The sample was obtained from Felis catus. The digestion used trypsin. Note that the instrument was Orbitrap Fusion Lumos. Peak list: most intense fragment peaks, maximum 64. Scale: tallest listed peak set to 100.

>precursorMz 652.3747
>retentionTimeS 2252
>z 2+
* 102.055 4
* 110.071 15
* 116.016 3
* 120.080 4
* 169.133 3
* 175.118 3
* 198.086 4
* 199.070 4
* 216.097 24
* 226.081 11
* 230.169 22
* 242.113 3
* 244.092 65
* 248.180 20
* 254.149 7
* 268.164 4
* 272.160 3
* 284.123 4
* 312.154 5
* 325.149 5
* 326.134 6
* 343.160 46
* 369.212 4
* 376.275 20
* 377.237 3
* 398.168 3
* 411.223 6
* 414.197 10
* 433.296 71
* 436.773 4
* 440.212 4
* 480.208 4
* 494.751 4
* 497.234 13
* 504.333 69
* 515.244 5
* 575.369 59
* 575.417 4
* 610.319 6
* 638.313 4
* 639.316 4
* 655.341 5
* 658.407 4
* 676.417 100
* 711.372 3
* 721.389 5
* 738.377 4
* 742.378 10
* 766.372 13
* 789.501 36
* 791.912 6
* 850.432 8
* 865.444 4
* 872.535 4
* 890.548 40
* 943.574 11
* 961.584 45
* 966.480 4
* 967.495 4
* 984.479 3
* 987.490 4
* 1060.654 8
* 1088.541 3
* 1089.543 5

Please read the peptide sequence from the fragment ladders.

The precursor, m/z 652.3747 with charge state 2+, has neutral mass 1302.735 Da.

y ions: C-terminus first, starting mass water plus a proton (19.018):
y1 376.275: +357.257 = K(+229.16)
y2 433.296: +57.021 = G
y3 504.333: +71.037 = A
y4 575.369: +71.036 = A
y5 676.417: +101.048 = T
y6 789.501: +113.084 = L/I
y7 890.548: +101.047 = T
y8 961.584: +71.036 = A
y9 1060.654: +99.070 = V
Interval from the last y ion to the full peptide (MH+): 243.09 = perhaps D + Q, or E + N, or G + W (order unknown)

b series, N-terminal residue first, counted from a proton (1.007):
b2 244.092: +243.085 = perhaps D + Q, or E + N, or G + W (order unknown)
b3 343.160: +99.068 = V
b4 414.197: +71.037 = A
b5 515.244: +101.047 = T

Putting the steps together: [243.085]VATLTAAGK[TMT6plex]. This is not a full sequence. L is written for L/I.

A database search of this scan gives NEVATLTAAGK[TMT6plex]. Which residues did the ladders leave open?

NE accounts for the 243.085 gap (calc. 243.086).
The whole peptide comes to 1302.735 Da, against 1302.735 measured.

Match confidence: 0.99
Assigned peaks: imm. E 102.06; a2+ 216.10; b2-H2O+ 226.08; tag ion 230.17; b2+ 244.09; int(VAT-H2O) 254.15; int(VAT) 272.16; b3-H2O+ 325.15; b3-NH3+ 326.13; b3+ 343.16; y1+ 376.28; b4+ 414.20; y2+ 433.30; y7-H2O++ 436.77; b5-H2O+ 497.23; y3+ 504.33; b5+ 515.24; y4+ 575.37; b6-H2O+ 610.32; y5-H2O+ 658.41; y5+ 676.42; y6+ 789.50; y7-H2O+ 872.54; y7+ 890.55; y8-H2O+ 943.57; y8+ 961.58; y9+ 1060.65